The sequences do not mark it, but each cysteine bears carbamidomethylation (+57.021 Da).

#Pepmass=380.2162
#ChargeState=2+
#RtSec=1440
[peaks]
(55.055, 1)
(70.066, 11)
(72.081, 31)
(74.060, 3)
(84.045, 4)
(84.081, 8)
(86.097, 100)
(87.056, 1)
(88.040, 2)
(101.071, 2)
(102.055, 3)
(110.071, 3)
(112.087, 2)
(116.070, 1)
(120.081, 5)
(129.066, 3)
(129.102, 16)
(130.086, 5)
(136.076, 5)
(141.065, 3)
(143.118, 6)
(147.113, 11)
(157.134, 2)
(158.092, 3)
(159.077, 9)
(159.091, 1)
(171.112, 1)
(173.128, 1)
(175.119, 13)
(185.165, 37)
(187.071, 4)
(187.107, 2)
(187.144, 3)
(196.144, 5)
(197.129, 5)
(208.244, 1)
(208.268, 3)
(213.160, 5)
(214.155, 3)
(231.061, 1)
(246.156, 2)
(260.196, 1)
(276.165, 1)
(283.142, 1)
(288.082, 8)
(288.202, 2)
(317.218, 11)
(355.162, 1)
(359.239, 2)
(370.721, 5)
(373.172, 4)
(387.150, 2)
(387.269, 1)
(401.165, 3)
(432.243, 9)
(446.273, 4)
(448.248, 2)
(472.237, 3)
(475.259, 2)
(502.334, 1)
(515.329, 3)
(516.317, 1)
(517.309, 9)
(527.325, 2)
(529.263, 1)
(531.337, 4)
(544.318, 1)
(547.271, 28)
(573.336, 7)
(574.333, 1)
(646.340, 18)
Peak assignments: 72.08 immonium V; 84.08 immonium K-NH3; 86.10 immonium L/I; 88.04 immonium D; 129.10 y1-H2O+; 130.09 y1-NH3+; 143.12 int(GI-CO); 147.11 y1+; 171.11 int(GI); 185.17 a2+; 213.16 b2+; 231.06 int(DD); 260.20 y2+; 288.08 int(DDG); 317.22 y3+; 387.15 int(VDDG); 401.17 int(DDGI); 432.24 y4+; 529.26 y5-H2O+; 547.27 y5+; 646.34 y6+
Possible identities:
1. LVDDGIK - 99%
Modifications: none
Formula: C33H58N8O12
Matched intensity: 65%
Bonds covered: 6 of 6
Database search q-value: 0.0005
Order not shown by the fragments: none

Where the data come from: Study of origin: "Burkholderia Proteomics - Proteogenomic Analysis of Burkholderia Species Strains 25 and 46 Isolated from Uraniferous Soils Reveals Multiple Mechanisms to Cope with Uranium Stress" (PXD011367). The sample derives from Burkholderia sp. H5.7(2011). Recorded for this sample: strain: SRS-46; genome: SAMN08567954; material: cells; treatment: uranyl nitrate; dose: 1000 µM uranium; time: 1 day; medium: 4 M medium with 0.04% yeast extract. Cleavage enzyme: trypsin. The mass spectrometer was Q Exactive.